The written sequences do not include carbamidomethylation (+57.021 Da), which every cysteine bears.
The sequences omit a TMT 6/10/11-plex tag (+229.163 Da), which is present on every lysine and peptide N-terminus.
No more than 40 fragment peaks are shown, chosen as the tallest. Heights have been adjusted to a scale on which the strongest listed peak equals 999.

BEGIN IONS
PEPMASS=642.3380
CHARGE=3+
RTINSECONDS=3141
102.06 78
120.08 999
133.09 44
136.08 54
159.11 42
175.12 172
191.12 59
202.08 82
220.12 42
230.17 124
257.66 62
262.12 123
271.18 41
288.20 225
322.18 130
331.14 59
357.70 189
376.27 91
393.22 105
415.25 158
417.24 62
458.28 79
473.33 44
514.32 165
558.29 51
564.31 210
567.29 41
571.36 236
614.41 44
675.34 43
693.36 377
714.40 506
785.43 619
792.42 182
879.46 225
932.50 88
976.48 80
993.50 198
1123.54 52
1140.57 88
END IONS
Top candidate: NAVEAAFNSVEFELR
Probability correct: 99%
Elemental formula: C83[13C]4H134N21[15N]O27
Theoretical neutral mass: 1923.9893 Da
Precursor mass error: +1.5 ppm
Stretches of unproven order: N1-A2, E4-A5
Marked peaks: 102.06 (imm E) | 120.08 (imm F) | 175.12 (y1) | 202.08 (int. NS) | 230.17 (cleaved tag) | 262.12 (int. FN) | 271.18 (y2-NH3) | 288.20 (y2) | 415.25 (b2) | 417.24 (y3) | 514.32 (b3) | 564.31 (y4) | 675.34 (y5-H2O) | 693.36 (y5) | 714.40 (b5) | 785.43 (b6) | 792.42 (y6) | 879.46 (y7) | 932.50 (b7) | 976.48 (y8-NH3) | 993.50 (y8) | 1123.54 (y9-NH3) | 1140.57 (y9)

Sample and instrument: Origin (species): Oceanidesulfovibrio marinus. Sample conditions: run type: fraction series; strain: CS1; material: cells. Proteins were digested with trypsin. The peptide ions were fragmented by HCD; the mass spectrometer was Q Exactive Plus.